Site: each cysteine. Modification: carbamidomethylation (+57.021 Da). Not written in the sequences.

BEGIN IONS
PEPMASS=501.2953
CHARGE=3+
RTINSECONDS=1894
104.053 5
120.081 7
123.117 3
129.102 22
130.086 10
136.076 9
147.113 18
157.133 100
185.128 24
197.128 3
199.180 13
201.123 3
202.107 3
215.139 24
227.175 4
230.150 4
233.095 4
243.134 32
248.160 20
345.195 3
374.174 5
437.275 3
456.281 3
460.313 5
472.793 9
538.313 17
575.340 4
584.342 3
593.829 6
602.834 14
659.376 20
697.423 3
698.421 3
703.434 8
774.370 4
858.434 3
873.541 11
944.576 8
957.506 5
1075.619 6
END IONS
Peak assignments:
147.113 → y1 +K
248.160 → y2 +T
460.313 → y4 +VI
575.340 → y5 +D
703.434 → y6 +K
873.541 → y8 +GI
437.275 → y8++
944.576 → y9 +A
472.793 → y9++
1075.619 → y10 +M
538.313 → y10++
602.834 → y11++ +E
659.376 → y12++ +L
185.128 → b2 +AI
129.102 → y1-H2O
130.086 → y1-NH3
230.150 → y2-H2O
593.829 → y11-H2O++
157.133 → a2
197.128 → internal IT-H2O
199.180 → internal IL-CO
215.139 → internal IT
227.175 → internal IL
243.134 → internal LE
374.174 → internal LEM
456.281 → internal IKDV
104.053 → imm. M
Putative IDs:
1. AILEMAGIKDVITK (99%)
PTMs: none; Molecular formula: C67H120N16O20S; Precursor mass error: +3.7 ppm; Share of listed intensity explained: 88%; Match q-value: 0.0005; Source protein: Small ribosomal subunit protein uS5 (rpsE, B5Y970); Location: 108-121; Taxon: Coprothermobacter proteolyticus; Observed mass: 1500.864 Da; Order taken from the database: A1-I2, G7-I8, V11-I12

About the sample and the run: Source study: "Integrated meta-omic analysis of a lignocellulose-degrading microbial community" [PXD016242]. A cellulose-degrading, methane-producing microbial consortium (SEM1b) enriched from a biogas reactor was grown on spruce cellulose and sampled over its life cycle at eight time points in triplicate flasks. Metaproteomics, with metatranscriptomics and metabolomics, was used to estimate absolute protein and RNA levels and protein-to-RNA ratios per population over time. The peptides come from proteins digested with trypsin. MS2 spectra: HCD, acquired on Q Exactive.